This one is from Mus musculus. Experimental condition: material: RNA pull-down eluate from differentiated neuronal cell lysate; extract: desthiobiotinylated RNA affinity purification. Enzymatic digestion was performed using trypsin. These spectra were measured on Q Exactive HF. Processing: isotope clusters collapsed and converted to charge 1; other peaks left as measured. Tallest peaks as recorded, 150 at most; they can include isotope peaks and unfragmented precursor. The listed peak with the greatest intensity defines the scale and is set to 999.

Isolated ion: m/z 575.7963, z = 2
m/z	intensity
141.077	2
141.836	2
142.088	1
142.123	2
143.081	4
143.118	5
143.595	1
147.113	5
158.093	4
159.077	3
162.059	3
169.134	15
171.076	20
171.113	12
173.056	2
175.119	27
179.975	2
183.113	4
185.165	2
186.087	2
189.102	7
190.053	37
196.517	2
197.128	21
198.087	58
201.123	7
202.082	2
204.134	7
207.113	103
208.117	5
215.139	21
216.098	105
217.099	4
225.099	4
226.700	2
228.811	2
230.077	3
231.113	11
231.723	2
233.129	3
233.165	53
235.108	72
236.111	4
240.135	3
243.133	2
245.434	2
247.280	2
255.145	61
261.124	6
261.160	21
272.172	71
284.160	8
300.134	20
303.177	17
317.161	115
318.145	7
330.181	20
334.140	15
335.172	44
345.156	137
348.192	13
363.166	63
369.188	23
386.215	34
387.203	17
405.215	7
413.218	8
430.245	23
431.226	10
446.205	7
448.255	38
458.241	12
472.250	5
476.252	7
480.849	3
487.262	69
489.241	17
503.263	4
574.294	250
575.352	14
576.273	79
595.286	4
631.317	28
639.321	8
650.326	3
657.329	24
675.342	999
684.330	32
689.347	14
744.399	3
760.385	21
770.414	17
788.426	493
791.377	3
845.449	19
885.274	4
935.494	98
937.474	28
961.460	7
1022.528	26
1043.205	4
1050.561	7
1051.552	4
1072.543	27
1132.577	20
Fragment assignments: y_1 at 175.119; y_2 at 272.172; y_3 at 386.215; y_4 at 487.262; y_6 at 675.342; y_7 at 788.426; y_8 at 935.494; y_9 at 1022.528; b_3 at 216.098; b_4 at 363.166; b_5 at 476.252; y_1-NH3 at 158.093; y_2-NH3 at 255.145; y_3-NH3 at 369.188; y_6-H2O at 657.329; y_7-H2O at 770.414; b_3-H2O at 198.087; b_4-H2O at 345.156; b_5-H2O at 458.241; a_4 at 335.172; a_5 at 448.255; internal AS at 159.077; internal IT-H2O at 197.128; internal SF-CO at 207.113; internal IT at 215.139; internal SF-H2O at 217.099; internal FI-CO at 233.165; internal SF at 235.108; internal FI at 261.160; internal SFI-H2O at 330.181; internal SFI at 348.192; internal SF-CO isotope at 208.117; internal SF isotope at 236.111
Candidates: {"GASFITSTNPR": 0.99}
Molecular formula: C49H79N15O17 | Monoisotopic mass: 1149.5778 Da | Precursor error: +0.2 ppm | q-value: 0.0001 | Species: Mus musculus | Measured neutral mass: 1149.578 Da | Order taken from the database: G1-A2, T6-S7